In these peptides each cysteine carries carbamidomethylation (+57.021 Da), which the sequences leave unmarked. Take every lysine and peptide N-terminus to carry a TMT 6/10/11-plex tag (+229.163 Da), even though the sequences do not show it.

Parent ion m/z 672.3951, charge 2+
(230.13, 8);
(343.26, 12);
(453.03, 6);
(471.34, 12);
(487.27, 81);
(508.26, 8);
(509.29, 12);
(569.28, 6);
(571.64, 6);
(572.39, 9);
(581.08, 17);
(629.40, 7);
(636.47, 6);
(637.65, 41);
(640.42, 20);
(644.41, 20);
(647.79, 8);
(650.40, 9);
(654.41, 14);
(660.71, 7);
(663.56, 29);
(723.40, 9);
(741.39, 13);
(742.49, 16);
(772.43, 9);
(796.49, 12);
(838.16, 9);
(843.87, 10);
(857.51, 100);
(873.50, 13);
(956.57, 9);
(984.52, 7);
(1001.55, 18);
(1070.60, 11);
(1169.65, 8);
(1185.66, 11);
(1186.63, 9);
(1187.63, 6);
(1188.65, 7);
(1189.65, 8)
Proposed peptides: {"LQTGLDVNVR": "99%"}
Modified residues: only the fixed ones
Chemical formula: C55[13C]4H103N16[15N]O18
Precursor mass error: -1.1 ppm
Share of listed intensity explained: 55%
Cleavages seen: 9 of 9
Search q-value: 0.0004
Protein's organism: Homo sapiens
Observed mass: 1342.776 Da
Order not fixed by the main ion series: none
Peak annotations: 343.26: b1; 471.34: b2; 487.27: y4; 572.39: b3; 629.40: b4; 663.56: precursor-H2O++; 742.49: b5; 772.43: y7; 857.51: b6; 873.50: y8; 956.57: b7; 984.52: y9-NH3; 1001.55: y9; 1070.60: b8; 1169.65: b9

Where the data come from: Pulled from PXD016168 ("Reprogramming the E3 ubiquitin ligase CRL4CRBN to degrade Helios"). The biological material was derived from Homo sapiens. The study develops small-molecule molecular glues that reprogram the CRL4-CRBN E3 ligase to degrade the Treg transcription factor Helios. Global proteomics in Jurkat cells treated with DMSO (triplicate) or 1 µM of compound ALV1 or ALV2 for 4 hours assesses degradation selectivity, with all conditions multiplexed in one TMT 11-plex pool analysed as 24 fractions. Urea lysis, reduction/alkylation, methanol/chloroform precipitation, LysC/trypsin digestion, TMT 11-plex labelling, high-pH reversed-phase fractionation into 24 pooled fractions; nanoLC 190 min gradient on Orbitrap Fusion Lumos. Conditions of this sample: run type: fraction series; strain: Jurkat; material: cells; health: T-cell acute lymphoblastic leukemia cell line; time: 4 hours; tmt channels: vehicle (DMSO) x3, ALV1 1 µM, ALV2 1 µM; fraction: 3. Peptides were produced with trypsin as the protease. Fragmentation: CID; instrument: Orbitrap Fusion Lumos. Expect fragment mass errors of up to 0.5 m/z.